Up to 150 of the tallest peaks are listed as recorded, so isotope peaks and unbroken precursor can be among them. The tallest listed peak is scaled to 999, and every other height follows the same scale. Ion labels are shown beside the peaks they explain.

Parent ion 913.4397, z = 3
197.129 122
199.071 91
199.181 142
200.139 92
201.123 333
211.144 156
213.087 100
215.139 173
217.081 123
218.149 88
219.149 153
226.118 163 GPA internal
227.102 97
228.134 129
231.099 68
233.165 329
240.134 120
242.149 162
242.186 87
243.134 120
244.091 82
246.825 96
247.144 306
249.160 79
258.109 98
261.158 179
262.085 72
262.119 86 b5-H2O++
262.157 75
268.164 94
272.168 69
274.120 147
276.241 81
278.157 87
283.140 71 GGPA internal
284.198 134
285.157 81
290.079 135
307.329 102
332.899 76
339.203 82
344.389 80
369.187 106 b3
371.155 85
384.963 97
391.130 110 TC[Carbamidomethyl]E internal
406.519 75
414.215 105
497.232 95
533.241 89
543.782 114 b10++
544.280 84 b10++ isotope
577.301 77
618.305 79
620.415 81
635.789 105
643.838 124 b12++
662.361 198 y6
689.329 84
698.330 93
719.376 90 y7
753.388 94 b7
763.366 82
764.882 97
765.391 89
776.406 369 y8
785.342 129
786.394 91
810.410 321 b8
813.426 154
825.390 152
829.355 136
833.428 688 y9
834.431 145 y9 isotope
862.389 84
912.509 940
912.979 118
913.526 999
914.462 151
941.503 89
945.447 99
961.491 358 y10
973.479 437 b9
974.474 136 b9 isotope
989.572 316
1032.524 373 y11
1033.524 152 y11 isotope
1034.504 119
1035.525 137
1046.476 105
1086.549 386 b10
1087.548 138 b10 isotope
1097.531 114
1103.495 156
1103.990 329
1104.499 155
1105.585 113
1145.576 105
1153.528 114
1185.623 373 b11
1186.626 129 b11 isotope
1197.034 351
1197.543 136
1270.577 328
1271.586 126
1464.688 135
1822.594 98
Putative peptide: RPN[Deamidated]GDIVGYLVTC[Carbamidomethyl]EMAQGGGPATAFR
Chance of being right: 95%
Modifications: deamidation on N3 and carbamidomethylation on C13
Theoretical neutral mass: 2737.2952 Da
Precursor error: +0.7 ppm
Intensity explained: 30%
Backbone bonds with an ion: 13 of 25
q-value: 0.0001
Precursor neutral mass: 2737.297 Da

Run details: Sample origin: Homo sapiens. Cells lysed in urea/thiourea/CHAPS buffer, proteins stacked in acrylamide gel, in-gel trypsin digestion; label-free LC-MS on Ultimate 3000 RSLC with 2 h gradient and Q Exactive Plus, data-dependent top10; MaxQuant LFQ. Protease: trypsin. Precursor fragmentation: HCD.